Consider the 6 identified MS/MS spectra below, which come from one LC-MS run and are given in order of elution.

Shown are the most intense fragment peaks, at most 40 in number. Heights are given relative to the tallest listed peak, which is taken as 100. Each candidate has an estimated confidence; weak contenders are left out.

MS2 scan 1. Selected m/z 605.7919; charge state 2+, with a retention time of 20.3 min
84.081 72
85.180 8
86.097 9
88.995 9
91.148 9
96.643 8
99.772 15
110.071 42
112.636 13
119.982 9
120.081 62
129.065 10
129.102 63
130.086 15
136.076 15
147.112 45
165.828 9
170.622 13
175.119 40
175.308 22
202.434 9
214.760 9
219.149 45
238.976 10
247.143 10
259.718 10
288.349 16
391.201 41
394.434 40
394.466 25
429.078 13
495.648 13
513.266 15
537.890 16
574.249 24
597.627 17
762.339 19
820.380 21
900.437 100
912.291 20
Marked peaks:
- 84.081: Imm-K-NH3
- 120.081: Imm-F
- 129.102: y1-H2O
- 130.086: y1-NH3
- 147.112: y1
- 219.149: a2
- 247.143: b2
- 391.201: b4
- 513.266: y5-CH4SO
- 820.380: b8
- 900.437: y9-CH4SO
Best candidate: VFGSDKGEPM(ox)K (confidence 0.90)
PTMs: oxidation on M10
Chemical formula: C52H83N13O18S
Monoisotopic mass: 1209.5700 Da
Bond coverage: 4 of 10

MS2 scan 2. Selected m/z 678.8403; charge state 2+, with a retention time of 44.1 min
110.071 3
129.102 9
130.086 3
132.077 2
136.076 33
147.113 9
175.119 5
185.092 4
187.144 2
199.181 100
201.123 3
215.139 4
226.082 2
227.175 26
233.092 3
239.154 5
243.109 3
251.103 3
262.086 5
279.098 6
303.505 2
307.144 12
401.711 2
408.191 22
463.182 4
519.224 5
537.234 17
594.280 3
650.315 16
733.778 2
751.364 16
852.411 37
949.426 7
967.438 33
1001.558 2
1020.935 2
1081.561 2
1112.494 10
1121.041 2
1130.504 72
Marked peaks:
- 129.102: y1-H2O
- 130.086: y1-NH3
- 136.076: Imm-Y
- 147.113: y1
- 187.144: TL-CO internal
- 199.181: a2
- 215.139: TL internal
- 227.175: b2
- 251.103: YD-CO internal
- 262.086: TC(cam) internal
- 279.098: YD internal
- 307.144: y2
- 408.191: y3
- 519.224: y4-H2O
- 537.234: y4
- 650.315: y5
- 751.364: y6
- 852.411: y7
- 949.426: y8-H2O
- 967.438: y8
- 1112.494: y9-H2O
- 1130.504: y9
Best candidate: LIYDTTLETC(cam)K (confidence 0.99)
PTMs: carbamidomethylation on C10
Chemical formula: C59H97N13O21S
Monoisotopic mass: 1355.6643 Da
Bond coverage: 9 of 10

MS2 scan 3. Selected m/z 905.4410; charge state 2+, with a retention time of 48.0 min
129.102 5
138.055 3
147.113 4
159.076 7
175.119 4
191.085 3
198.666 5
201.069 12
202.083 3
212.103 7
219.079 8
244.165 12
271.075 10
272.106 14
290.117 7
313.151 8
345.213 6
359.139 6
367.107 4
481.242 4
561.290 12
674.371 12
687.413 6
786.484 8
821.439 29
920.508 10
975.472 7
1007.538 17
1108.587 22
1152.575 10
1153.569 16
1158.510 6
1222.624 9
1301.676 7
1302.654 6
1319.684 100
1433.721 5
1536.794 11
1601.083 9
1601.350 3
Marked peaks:
- 129.102: y1-H2O
- 147.113: y1
- 159.076: SA internal
- 191.085: a2
- 201.069: b2-H2O
- 202.083: SN internal
- 212.103: NP internal
- 219.079: b2
- 244.165: y2
- 272.106: b3-H2O
- 290.117: b3
- 313.151: PNT internal
- 345.213: y3
- 359.139: b4-H2O
- 561.290: y5
- 674.371: y6
- 821.439: y7
- 920.508: y8
- 1007.538: y9
- 1108.587: y10
- 1222.624: y11
- 1301.676: y12-H2O
- 1302.654: y12-NH3
- 1319.684: y12
- 1433.721: y13
Best candidate: MSASNPNTSVFLTDTPK (confidence 0.99)
PTMs: none
Chemical formula: C77H124N20O28S
Monoisotopic mass: 1808.8615 Da
Bond coverage: 14 of 16

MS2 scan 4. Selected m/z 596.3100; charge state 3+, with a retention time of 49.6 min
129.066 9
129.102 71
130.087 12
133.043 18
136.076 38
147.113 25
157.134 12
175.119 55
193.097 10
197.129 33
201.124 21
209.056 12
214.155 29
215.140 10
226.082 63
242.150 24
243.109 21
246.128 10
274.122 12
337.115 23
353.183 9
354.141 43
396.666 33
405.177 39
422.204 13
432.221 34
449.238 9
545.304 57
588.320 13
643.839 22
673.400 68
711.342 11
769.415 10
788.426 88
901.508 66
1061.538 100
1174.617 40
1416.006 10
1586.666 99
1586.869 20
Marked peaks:
- 133.043: Imm-C(cam)
- 175.119: y1
- 214.155: QI-CO internal
- 226.082: b2-H2O
- 242.150: QI internal
- 243.109: NQ internal
- 246.128: LC(cam)-CO internal
- 274.122: LC(cam) internal
- 354.141: b3-H2O
- 432.221: y3
- 545.304: y4
- 673.400: y5
- 788.426: y6
- 901.508: y7
- 1061.538: y8
- 1174.617: y9
Best candidate: ENQIQLC(cam)LDKIQER (confidence 0.99)
PTMs: carbamidomethylation on C7
Chemical formula: C74H127N23O26S
Monoisotopic mass: 1785.9043 Da
Bond coverage: 8 of 13

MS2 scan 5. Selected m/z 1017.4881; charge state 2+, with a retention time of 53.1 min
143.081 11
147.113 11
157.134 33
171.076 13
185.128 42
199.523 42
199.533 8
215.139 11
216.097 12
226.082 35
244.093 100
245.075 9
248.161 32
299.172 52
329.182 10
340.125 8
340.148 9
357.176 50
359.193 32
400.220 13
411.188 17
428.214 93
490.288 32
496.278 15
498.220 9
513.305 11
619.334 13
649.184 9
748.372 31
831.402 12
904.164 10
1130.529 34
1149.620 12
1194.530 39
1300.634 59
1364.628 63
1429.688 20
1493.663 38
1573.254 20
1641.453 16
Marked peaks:
- 147.113: y1
- 157.134: a2
- 185.128: b2
- 216.097: NE-CO internal
- 226.082: NE-H2O internal
- 244.093: NE internal
- 248.161: y2
- 299.172: b3
- 357.176: LNE internal
- 359.193: y3-H2O
- 400.220: a4
- 411.188: b4-NH3
- 428.214: b4
- 490.288: y4
- 619.334: y5
- 748.372: y6
- 1130.529: y10-CH4SO
- 1194.530: y10
- 1300.634: y12-CH4SO
- 1364.628: y12
- 1429.688: y13-CH4SO
Best candidate: ALNEIEGLNNAM(ox)EEIETK (confidence 0.99)
PTMs: oxidation on M12
Chemical formula: C84H140N22O34S
Monoisotopic mass: 2032.9623 Da
Bond coverage: 10 of 17

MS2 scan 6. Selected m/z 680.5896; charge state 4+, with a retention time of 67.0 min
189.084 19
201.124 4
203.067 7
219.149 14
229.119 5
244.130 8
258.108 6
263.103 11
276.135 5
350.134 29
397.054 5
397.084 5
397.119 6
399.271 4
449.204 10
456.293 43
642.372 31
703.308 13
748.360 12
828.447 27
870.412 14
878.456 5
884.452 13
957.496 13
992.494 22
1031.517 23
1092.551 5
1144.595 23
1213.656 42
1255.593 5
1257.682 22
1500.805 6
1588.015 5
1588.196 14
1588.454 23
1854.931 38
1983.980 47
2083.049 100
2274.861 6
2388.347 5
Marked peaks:
- 189.084: b2
- 201.124: VE-CO internal
- 203.067: SD internal
- 229.119: VE internal
- 244.130: DK internal
- 258.108: b3-H2O
- 263.103: DF internal
- 350.134: SDF internal
- 449.204: SDFV internal
- 456.293: y4
- 642.372: y5
- 828.447: y6
- 884.452: y13^2+
- 957.496: y7
- 992.494: y15^2+
- 1213.656: y9
- 1854.931: y14
- 1983.980: y15
- 2083.049: y16
Best candidate: STSDFVVESWRPDKQEWWPIAR (confidence 0.90)
PTMs: none
Chemical formula: C125H179N33O36
Monoisotopic mass: 2718.3190 Da
Bond coverage: 10 of 21

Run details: The sample is from Schistosoma mansoni. Experimental condition: material: esophageal fragment; time: adult, 45 days after mouse infection. Cleaved with trypsin.